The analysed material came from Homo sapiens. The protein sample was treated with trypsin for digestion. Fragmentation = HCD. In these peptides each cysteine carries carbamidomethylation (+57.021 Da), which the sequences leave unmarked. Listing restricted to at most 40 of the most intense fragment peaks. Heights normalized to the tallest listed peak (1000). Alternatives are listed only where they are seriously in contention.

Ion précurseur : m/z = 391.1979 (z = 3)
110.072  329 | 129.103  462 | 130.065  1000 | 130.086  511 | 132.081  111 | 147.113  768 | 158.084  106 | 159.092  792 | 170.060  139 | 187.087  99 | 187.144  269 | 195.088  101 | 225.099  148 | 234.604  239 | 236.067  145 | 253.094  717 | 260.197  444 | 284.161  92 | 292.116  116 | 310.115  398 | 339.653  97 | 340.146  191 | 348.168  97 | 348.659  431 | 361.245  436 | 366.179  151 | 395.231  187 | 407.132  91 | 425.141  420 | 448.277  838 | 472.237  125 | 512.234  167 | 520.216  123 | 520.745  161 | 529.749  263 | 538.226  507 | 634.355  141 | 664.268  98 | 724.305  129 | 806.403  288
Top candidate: LDHGDWSTLK
Reliability: 0.99
Lower-ranked matches: nothing close
Modifications: none
Formula: C52H78N14O17
Theoretical neutral mass: 1170.5669 Da
Error: +4.2 ppm
Share of listed intensity explained: 70%
Backbone bonds with an ion: 8 of 9
Residues the ladder does not order: G4-D5
Peak labels:
110.072  329 "H immonium" | 129.103  462 "y1-18" | 130.065  1000 "?" | 130.086  511 "y1-17" | 132.081  111 "?" | 147.113  768 "y1" | 158.084  106 "?" | 159.092  792 "W immonium" | 170.060  139 "?" | 187.087  99 "?" | 187.144  269 "?" | 195.088  101 "int HG" | 225.099  148 "int DH-28" | 234.604  239 "?" | 236.067  145 "?" | 253.094  717 "int DH" | 260.197  444 "y2" | 284.161  92 "?" | 292.116  116 "?" | 310.115  398 "int DHG" | 339.653  97 "?" | 340.146  191 "?" | 348.168  97 "b3-18" | 348.659  431 "?" | 361.245  436 "y3" | 366.179  151 "b3" | 395.231  187 "?" | 407.132  91 "?" | 425.141  420 "int DHGD" | 448.277  838 "y4" | 472.237  125 "y8^2+" | 512.234  167 "?" | 520.216  123 "b5-18" | 520.745  161 "y9-18^2+" | 529.749  263 "y9^2+" | 538.226  507 "b5" | 634.355  141 "y5" | 664.268  98 "?" | 724.305  129 "b6" | 806.403  288 "y7"